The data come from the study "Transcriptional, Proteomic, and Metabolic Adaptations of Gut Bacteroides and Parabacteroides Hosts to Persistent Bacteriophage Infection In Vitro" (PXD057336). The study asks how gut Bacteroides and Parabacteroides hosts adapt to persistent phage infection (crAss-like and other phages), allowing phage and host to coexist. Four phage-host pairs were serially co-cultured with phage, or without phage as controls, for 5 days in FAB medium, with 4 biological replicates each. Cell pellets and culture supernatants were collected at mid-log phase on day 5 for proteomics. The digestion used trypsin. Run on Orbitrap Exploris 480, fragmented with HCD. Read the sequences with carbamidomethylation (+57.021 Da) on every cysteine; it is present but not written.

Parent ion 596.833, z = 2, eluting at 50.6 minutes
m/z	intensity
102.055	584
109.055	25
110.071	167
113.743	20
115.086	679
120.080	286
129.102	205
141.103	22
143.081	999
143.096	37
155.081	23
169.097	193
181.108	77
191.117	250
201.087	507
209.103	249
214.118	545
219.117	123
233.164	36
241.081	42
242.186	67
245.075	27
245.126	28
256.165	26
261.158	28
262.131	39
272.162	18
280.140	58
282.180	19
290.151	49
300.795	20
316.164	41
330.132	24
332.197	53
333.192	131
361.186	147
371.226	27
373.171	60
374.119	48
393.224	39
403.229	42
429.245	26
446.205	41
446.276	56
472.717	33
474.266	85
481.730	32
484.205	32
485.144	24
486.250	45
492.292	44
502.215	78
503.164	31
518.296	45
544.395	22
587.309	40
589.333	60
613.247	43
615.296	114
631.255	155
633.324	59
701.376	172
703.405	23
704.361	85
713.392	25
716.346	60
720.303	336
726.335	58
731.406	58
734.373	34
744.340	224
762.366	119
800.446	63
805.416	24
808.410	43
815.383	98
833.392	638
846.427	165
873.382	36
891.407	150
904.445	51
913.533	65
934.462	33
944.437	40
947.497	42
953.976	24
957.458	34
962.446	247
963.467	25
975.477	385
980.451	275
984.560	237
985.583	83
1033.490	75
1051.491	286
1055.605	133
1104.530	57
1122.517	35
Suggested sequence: HAALVPMQVAR (prob. 0.90)
PTMs: none | Cleavages seen: 6 of 10 | Stretches of unproven order: P6-V9, A10-R11
Peak assignments: 701.38: y6; 800.45: y7; 913.53: y8; 984.56: y9; 1055.61: y10; 209.10: b2; 280.14: b3; 393.22: b4; 492.29: b5; 474.27: b9(2+); 262.13: b3-H2O; 181.11: a2; 110.07: H immonium
Probably mixed in: AAAFIKEDEEA (2+), giving 143.08: b2; 214.12: b3; 361.19: b4; 720.30: y6; 731.41: b7; 833.39: y7; 975.48: b9; 980.45: y8; 1051.49: y9